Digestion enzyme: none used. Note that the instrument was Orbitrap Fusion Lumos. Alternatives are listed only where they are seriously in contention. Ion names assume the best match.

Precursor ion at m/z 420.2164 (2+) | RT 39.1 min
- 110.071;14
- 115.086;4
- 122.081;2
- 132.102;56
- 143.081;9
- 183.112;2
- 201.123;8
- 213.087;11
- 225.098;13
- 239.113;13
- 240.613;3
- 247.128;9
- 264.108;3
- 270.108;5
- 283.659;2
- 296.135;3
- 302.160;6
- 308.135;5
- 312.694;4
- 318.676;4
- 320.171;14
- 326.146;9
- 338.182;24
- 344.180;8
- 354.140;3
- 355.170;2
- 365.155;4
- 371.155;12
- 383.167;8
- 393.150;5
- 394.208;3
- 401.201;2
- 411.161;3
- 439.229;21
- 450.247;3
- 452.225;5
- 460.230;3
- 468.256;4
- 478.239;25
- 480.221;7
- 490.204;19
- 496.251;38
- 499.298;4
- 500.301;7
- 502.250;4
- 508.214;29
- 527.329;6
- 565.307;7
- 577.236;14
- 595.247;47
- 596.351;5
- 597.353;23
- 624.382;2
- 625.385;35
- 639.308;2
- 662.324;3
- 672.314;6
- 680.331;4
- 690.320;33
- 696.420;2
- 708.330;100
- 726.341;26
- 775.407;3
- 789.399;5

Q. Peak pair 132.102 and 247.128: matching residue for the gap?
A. The residue matching the gap of 115.026 is aspartate (D), residue mass 115.027.

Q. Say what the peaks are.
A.
y1 132.102
y2 247.128
y3 344.180
y4 401.201
y5 502.250
y6 639.308
y7 726.341
b2 201.123
b3 338.182
b4 439.229
b5 496.251
b7 708.330
b2-18 183.112
b3-18 320.171
b5-18 478.239
b7-18 690.320
a5 468.256
a7 680.331
int(PD) 213.087
int(SH) 225.098
int(HT) 239.113
int(GPD) 270.108
int(HTG) 296.135
int(SHT-18) 308.135
int(SHT) 326.146
int(TGPD) 371.155
int(SHTG) 383.167
immonium H 110.071

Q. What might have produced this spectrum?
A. LSHTGPDL
Reliability: 0.99

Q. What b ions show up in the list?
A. b2, b3, b4, b5 and b7.